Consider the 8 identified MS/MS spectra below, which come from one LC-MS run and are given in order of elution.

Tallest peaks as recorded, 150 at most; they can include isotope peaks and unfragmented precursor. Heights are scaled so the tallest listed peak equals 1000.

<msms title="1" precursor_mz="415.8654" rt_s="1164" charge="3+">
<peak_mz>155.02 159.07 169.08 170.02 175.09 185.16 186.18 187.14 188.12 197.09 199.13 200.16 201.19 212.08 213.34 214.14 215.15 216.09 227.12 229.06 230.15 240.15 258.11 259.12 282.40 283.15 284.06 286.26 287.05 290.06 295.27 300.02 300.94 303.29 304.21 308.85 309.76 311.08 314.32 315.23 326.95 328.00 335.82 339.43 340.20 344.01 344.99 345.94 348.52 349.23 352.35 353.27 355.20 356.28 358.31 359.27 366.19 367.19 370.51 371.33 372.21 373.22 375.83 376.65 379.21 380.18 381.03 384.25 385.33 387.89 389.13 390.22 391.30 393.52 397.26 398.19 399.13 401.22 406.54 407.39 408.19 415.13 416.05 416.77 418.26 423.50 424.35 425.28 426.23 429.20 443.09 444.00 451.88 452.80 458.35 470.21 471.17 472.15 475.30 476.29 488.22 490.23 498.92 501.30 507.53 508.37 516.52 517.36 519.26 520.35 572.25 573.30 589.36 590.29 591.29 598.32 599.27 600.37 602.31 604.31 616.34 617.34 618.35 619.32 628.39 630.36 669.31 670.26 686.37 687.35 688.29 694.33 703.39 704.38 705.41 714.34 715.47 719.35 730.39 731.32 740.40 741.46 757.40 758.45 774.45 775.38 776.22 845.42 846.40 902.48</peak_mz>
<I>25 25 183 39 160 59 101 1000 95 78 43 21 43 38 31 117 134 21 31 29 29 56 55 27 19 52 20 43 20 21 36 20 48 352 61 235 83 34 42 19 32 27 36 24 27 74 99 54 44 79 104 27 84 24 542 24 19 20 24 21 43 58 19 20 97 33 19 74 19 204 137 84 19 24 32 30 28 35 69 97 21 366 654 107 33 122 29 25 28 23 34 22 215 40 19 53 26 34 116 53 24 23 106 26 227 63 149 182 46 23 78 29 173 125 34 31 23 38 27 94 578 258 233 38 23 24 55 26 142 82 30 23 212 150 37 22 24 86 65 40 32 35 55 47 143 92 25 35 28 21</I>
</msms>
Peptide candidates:
1. DVEGAANNGDKR - near certain
Labelled peaks: 175.09 [y1]; 187.14 [a2]; 215.15 [b2]; 303.29 [y2]; 352.35 [y6^2+]; 387.89 [y7^2+]; 418.26 [y3]; 423.50 [y8^2+]; 451.88 [y9^2+]; 475.30 [y4]; 516.52 [y10^2+]; 589.36 [y5]; 686.37 [y6-NH3]; 687.35 [y6-NH3 13C]; 703.39 [y6]; 774.45 [y7]; 775.38 [y7 13C]; 845.42 [y8]; 902.48 [y9]

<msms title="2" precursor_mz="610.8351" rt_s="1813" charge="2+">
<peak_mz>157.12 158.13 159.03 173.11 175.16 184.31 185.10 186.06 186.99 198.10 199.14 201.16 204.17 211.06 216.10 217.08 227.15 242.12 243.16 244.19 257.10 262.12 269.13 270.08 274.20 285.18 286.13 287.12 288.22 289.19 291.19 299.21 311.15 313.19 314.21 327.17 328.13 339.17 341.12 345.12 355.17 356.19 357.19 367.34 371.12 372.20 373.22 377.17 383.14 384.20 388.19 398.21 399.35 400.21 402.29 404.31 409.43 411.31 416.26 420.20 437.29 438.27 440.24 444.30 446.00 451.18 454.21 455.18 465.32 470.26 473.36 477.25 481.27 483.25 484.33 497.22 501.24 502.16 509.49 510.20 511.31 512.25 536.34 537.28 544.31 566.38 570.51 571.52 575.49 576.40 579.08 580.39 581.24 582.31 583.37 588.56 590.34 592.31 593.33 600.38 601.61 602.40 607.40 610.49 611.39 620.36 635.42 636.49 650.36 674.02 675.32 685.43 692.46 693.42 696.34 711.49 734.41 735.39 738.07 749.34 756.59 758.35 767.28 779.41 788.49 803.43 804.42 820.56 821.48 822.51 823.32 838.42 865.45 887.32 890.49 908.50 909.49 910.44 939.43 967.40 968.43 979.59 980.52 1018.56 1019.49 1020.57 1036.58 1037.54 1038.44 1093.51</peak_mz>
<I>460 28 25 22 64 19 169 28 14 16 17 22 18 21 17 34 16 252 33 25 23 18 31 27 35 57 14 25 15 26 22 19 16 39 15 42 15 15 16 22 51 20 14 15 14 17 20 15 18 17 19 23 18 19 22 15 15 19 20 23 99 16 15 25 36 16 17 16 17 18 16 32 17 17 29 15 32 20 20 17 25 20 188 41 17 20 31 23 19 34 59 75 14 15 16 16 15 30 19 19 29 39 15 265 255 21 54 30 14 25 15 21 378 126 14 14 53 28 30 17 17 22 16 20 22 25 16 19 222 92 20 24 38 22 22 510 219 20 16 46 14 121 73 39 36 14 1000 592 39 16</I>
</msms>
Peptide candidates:
1. AIGASEGVVYVR - near certain
Labelled peaks: 157.12 [a2]; 175.16 [y1]; 185.10 [b2]; 242.12 [b3]; 274.20 [y2]; 285.18 [a4]; 313.19 [b4]; 437.29 [y3]; 438.27 [y3 13C]; 511.31 [b6-H2O]; 536.34 [y4]; 537.28 [y4 13C]; 635.42 [y5]; 636.49 [y5 13C]; 685.43 [b8]; 692.46 [y6]; 693.42 [y6 13C]; 803.43 [y7-H2O]; 821.48 [y7]; 822.51 [y7 13C]; 890.49 [y8-H2O]; 908.50 [y8]; 909.49 [y8 13C]; 979.59 [y9]; 980.52 [y9 13C]; 1036.58 [y10]; 1037.54 [y10 13C]

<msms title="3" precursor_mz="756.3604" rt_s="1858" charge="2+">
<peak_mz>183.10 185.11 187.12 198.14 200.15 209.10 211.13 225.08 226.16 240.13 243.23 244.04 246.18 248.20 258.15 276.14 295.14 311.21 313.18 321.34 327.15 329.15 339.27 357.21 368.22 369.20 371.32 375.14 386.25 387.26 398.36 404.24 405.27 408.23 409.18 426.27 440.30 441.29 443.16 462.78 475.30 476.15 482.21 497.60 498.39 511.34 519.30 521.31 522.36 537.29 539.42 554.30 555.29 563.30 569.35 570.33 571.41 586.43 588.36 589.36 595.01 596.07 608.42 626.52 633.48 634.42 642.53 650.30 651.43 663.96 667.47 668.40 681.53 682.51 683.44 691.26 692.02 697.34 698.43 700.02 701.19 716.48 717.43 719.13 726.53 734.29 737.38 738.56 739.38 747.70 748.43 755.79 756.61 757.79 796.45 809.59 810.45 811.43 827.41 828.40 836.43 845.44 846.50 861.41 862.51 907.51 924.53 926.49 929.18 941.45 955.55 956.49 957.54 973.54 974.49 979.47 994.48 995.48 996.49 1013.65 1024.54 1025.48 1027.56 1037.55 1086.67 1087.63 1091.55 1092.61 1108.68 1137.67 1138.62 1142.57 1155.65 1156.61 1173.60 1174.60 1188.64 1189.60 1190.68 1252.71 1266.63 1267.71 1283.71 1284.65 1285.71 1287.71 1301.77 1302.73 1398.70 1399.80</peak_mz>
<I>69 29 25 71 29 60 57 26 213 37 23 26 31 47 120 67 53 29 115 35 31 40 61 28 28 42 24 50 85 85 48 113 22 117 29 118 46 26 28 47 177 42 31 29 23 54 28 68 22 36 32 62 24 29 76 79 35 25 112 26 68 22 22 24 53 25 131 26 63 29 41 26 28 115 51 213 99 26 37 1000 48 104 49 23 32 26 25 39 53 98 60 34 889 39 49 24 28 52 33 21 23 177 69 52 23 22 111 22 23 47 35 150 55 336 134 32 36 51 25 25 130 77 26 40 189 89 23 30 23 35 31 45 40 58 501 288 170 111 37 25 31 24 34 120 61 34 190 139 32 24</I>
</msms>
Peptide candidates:
1. MNEIYLDNAATTR - very likely
Labelled peaks: 246.18 [b2]; 258.15 [y2-H2O]; 276.14 [y2]; 357.21 [b3-H2O]; 375.14 [b3]; 519.30 [y5]; 651.43 [b5]; 691.26 [y12^2+]; 747.70 [p-H2O^2+]; 748.43 [y7]; 1024.54 [y9]; 1025.48 [y9 13C]; 1137.67 [y10]; 1138.62 [y10 13C]; 1266.63 [y11]; 1267.71 [y11 13C]

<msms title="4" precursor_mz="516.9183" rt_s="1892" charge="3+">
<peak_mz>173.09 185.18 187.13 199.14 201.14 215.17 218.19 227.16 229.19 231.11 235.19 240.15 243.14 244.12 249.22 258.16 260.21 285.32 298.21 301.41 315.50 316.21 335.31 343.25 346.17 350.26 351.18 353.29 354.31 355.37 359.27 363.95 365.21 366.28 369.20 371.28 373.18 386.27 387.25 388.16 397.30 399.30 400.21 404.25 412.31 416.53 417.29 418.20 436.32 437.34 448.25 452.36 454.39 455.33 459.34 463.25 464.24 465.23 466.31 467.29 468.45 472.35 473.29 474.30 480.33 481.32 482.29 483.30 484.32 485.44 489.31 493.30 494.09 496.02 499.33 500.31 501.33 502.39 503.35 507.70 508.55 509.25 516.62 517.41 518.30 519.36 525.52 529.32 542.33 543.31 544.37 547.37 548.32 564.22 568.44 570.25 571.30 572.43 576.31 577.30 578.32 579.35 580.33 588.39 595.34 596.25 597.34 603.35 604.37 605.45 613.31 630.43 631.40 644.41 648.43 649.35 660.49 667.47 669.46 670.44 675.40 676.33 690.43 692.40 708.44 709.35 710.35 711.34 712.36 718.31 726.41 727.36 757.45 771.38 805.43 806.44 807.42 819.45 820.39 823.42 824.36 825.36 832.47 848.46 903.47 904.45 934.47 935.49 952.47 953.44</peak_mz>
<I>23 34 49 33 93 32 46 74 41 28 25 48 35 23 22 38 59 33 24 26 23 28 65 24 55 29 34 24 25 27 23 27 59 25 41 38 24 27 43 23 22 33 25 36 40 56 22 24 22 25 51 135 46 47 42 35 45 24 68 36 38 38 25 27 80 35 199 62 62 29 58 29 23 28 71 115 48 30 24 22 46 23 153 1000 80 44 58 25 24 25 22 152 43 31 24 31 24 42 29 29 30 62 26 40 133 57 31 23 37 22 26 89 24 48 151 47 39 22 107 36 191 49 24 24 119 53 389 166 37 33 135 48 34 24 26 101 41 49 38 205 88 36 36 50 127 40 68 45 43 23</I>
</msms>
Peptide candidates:
1. EKELPELDDDFAK - near certain
Labelled peaks: 201.14 [y2-NH3]; 218.19 [y2]; 240.15 [b2-H2O]; 258.16 [b2]; 359.27 [a3]; 365.21 [y3]; 369.20 [b3-H2O]; 387.25 [b3]; 412.31 [y7^2+]; 463.25 [y4-NH3]; 480.33 [y4]; 481.32 [y4 13C]; 482.29 [b4-H2O]; 500.31 [b4]; 501.33 [b4 13C]; 525.52 [y9^2+]; 578.32 [y5-NH3]; 579.35 [b5-H2O]; 595.34 [y5]; 596.25 [y5 13C]; 708.44 [b6-H2O]; 710.35 [y6 or y12^2+]; 726.41 [b6]; 727.36 [b6 13C]; 823.42 [y7]; 824.36 [y7 13C]; 952.47 [y8]; 953.44 [y8 13C]

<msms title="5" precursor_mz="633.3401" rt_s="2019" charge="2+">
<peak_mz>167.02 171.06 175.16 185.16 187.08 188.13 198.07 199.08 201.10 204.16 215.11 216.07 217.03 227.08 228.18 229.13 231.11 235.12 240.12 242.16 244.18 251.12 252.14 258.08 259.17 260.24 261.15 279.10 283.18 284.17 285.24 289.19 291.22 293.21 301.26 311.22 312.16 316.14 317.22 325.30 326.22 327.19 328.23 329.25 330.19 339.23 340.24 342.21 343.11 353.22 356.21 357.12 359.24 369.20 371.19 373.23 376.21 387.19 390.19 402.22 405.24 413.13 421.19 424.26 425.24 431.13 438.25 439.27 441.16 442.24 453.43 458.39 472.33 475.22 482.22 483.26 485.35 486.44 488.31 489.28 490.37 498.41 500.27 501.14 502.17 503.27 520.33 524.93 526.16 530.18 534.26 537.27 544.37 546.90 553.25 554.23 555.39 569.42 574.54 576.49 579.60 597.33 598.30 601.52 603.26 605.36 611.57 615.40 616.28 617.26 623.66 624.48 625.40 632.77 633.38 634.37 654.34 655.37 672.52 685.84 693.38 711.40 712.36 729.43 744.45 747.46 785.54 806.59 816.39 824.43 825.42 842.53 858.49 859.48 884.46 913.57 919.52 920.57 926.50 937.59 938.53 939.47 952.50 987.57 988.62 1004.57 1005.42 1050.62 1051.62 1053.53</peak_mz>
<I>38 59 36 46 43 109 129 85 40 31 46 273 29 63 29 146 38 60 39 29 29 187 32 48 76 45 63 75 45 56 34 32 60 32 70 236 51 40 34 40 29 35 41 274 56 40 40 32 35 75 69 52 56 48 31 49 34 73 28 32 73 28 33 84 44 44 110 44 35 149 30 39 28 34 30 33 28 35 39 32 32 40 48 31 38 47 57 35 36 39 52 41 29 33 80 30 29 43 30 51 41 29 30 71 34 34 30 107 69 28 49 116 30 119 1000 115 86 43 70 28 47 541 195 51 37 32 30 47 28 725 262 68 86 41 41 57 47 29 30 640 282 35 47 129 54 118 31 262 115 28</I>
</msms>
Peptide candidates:
1. NTIIIGTDFSGK - near certain
Labelled peaks: 188.13 [a2]; 198.07 [b2-H2O]; 204.16 [y2]; 216.07 [b2]; 291.22 [y3]; 301.26 [a3]; 311.22 [b3-H2O]; 329.25 [b3]; 356.21 [y7^2+]; 421.19 [y4-NH3]; 424.26 [b4-H2O]; 438.25 [y4]; 439.27 [y4 13C]; 442.24 [b4]; 553.25 [y5]; 554.23 [y5 13C]; 624.48 [p-H2O^2+]; 654.34 [y6]; 655.37 [y6 13C]; 693.38 [y7-H2O]; 711.40 [y7]; 712.36 [y7 13C]; 824.43 [y8]; 825.42 [y8 13C]; 919.52 [y9-H2O]; 937.59 [y9]; 938.53 [y9 13C]; 1050.62 [y10]; 1051.62 [y10 13C]

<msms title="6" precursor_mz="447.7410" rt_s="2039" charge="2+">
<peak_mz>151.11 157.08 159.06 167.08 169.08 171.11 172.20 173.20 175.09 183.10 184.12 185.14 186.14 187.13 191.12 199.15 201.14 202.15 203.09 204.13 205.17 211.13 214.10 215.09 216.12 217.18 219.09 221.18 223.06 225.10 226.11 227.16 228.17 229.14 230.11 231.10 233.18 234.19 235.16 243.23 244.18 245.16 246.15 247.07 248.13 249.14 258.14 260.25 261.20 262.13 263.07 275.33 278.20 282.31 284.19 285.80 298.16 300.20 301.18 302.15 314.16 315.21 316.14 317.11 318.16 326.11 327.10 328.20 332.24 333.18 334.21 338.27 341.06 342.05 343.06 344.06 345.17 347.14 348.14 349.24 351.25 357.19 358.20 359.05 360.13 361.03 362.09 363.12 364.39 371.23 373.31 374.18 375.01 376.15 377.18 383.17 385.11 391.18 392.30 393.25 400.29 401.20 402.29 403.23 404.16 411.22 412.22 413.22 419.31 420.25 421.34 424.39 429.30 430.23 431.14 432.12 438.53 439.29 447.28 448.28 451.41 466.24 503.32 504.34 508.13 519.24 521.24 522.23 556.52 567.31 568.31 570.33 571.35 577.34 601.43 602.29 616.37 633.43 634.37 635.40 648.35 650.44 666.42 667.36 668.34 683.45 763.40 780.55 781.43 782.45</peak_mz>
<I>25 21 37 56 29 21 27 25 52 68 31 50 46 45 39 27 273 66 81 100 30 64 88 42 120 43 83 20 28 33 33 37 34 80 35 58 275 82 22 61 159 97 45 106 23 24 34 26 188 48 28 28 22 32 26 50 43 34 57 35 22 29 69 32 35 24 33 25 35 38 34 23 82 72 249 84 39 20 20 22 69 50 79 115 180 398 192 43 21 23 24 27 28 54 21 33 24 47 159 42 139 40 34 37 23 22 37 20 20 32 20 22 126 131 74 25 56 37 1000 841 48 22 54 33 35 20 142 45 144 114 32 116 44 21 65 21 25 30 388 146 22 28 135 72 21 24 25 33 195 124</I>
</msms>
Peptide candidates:
1. LFLEMGGK - near certain
Labelled peaks: 204.13 [y2]; 233.18 [a2]; 244.18 [y3-NH3 or b2-NH3]; 261.20 [y3 or b2]; 392.30 [y4]; 393.25 [y4 13C]; 503.32 [b4]; 521.24 [y5]; 522.23 [y5 13C]; 634.37 [y6]; 635.40 [y6 13C]; 763.40 [y7-H2O]; 781.43 [y7]; 782.45 [y7 13C]

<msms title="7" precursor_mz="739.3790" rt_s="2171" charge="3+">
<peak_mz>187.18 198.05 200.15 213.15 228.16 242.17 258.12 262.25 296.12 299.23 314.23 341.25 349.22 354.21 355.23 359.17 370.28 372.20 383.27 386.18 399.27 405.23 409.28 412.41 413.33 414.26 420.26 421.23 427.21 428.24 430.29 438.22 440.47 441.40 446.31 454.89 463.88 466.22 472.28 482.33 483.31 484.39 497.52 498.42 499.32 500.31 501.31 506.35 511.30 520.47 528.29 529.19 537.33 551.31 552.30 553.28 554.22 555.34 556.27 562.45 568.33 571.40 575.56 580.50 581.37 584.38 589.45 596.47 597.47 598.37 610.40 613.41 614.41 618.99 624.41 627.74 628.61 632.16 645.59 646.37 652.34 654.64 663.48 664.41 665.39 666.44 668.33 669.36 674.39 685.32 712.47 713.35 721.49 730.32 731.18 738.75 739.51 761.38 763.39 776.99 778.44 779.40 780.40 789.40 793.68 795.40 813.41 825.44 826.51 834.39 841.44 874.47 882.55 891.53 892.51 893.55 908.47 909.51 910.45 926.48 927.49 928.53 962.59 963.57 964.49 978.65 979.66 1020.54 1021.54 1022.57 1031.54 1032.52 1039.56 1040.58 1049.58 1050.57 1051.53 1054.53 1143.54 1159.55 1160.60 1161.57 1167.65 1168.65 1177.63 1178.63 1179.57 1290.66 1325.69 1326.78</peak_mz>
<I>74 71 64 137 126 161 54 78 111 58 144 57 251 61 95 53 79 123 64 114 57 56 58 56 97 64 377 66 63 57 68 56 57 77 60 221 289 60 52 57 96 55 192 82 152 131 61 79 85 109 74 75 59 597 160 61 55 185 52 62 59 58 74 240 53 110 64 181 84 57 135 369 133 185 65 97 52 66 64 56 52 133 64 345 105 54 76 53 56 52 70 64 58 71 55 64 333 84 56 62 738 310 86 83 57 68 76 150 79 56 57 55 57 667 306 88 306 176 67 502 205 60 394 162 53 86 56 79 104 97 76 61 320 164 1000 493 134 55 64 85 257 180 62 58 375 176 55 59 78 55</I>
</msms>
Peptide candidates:
1. IKQENPDTLQSALNIMASDK - near certain
Labelled peaks: 242.17 [b2]; 262.25 [y2]; 349.22 [y3]; 370.28 [b3]; 413.33 [b7^2+]; 420.26 [y4]; 421.23 [y4 13C]; 463.88 [b8^2+]; 499.32 [b4]; 520.47 [b9^2+]; 551.31 [y5]; 552.30 [y5 13C]; 580.50 [y11-H2O^2+]; 584.38 [b10^2+]; 589.45 [y11^2+]; 613.41 [b5]; 614.41 [b5 13C]; 618.99 [b11-H2O^2+]; 627.74 [b11^2+]; 664.41 [y6]; 665.39 [y6 13C]; 761.38 [y7-NH3]; 776.99 [b14^2+]; 778.44 [y7]; 779.40 [y7 13C]; 825.44 [b7]; 826.51 [b7 13C]; 874.47 [y8-NH3]; 891.53 [y8]; 892.51 [y8 13C]; 908.47 [b8-H2O]; 926.48 [b8]; 927.49 [b8 13C]; 962.59 [y9]; 963.57 [y9 13C]; 1021.54 [b9-H2O]; 1039.56 [b9]; 1040.58 [b9 13C]; 1049.58 [y10]; 1050.57 [y10 13C]; 1160.60 [y11-NH3]; 1161.57 [y11-NH3 13C]; 1167.65 [b10]; 1168.65 [b10 13C]; 1177.63 [y11]; 1178.63 [y11 13C]; 1290.66 [y12]; 1325.69 [b12]; 1326.78 [b12 13C]

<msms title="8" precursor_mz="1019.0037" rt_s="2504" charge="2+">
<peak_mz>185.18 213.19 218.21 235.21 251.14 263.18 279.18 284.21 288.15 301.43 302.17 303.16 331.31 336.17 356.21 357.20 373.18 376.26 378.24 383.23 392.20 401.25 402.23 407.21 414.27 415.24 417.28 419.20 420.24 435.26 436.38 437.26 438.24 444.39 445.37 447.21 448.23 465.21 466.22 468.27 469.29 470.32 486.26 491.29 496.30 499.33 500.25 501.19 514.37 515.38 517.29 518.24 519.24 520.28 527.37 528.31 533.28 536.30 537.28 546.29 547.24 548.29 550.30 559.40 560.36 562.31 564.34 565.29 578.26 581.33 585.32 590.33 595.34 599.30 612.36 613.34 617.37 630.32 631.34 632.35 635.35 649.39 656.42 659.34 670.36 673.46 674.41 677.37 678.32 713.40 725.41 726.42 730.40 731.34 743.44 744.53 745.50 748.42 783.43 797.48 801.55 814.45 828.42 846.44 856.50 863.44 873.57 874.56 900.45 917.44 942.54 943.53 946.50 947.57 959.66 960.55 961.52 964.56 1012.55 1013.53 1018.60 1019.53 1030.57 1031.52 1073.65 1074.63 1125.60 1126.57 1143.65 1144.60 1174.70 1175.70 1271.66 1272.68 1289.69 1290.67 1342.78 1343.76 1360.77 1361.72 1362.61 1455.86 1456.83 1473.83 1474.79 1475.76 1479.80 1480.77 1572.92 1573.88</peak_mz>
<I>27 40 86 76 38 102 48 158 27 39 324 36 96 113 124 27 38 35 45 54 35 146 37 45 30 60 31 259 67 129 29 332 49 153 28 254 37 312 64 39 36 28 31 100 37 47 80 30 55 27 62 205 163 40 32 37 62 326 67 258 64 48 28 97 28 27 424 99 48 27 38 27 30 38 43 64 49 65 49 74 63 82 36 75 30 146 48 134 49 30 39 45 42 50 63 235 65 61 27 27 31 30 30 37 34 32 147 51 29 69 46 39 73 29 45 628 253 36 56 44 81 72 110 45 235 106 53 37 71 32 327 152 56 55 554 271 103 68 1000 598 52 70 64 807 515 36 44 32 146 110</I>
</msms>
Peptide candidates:
1. EGDYVIADTISEANDLLAK - near certain
Labelled peaks: 218.21 [y2]; 284.21 [b3-H2O]; 302.17 [b3]; 331.31 [y3]; 437.26 [a4]; 444.39 [y4]; 445.37 [y4 13C]; 447.21 [b4-H2O]; 465.21 [b4]; 466.22 [b4 13C]; 536.30 [a5]; 546.29 [b5-H2O]; 547.24 [b5-H2O 13C]; 559.40 [y5]; 560.36 [y5 13C]; 564.34 [b5]; 565.29 [b5 13C]; 649.39 [a6]; 656.42 [y6-NH3]; 659.34 [b6-H2O]; 673.46 [y6]; 674.41 [y6 13C]; 677.37 [b6]; 678.32 [b6 13C]; 730.40 [b7-H2O]; 744.53 [y7]; 745.50 [y7 13C]; 748.42 [b7]; 856.50 [y8-NH3]; 863.44 [b8]; 873.57 [y8]; 874.56 [y8 13C]; 942.54 [y9-H2O]; 946.50 [b9-H2O]; 947.57 [b9-H2O 13C]; 960.55 [y9]; 961.52 [y9 13C]; 964.56 [b9]; 1073.65 [y10]; 1074.63 [y10 13C]; 1174.70 [y11]; 1175.70 [y11 13C]; 1271.66 [y12-H2O]; 1289.69 [y12]; 1290.67 [y12 13C]; 1342.78 [y13-H2O]; 1360.77 [y13]; 1361.72 [y13 13C]; 1455.86 [y14-H2O]; 1473.83 [y14]; 1474.79 [y14 13C]; 1572.92 [y15]; 1573.88 [y15 13C]

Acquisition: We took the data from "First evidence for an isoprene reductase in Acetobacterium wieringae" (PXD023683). An anaerobic enrichment culture dominated by Acetobacterium wieringae (with a minor Comamonas sp.) was grown on H2/bicarbonate with or without isoprene to find proteins involved in isoprene reduction to methylbutene. Label-free comparative metaproteomics of replicate cultures from both conditions was combined with metagenome-assembled genomes. Pooled cell aggregates bead-beaten, 30 kDa filter washed, FASP with DTT/iodoacetamide and trypsin; nanoLC C18 30 min gradient, Orbitrap Fusion Lumos positive ESI data-dependent acquisition, label-free. Conditions of this sample: organism: enrichment culture (Acetobacterium wieringae and Comamonas sp.); material: cells; medium: H2/bicarbonate minimal medium; treatment: no isoprene; time: 10 days. The peptides come from proteins digested with trypsin. How were the spectra acquired? On Orbitrap Fusion Lumos, using HCD. Low-resolution MS/MS; allow 0.5 m/z on fragment masses.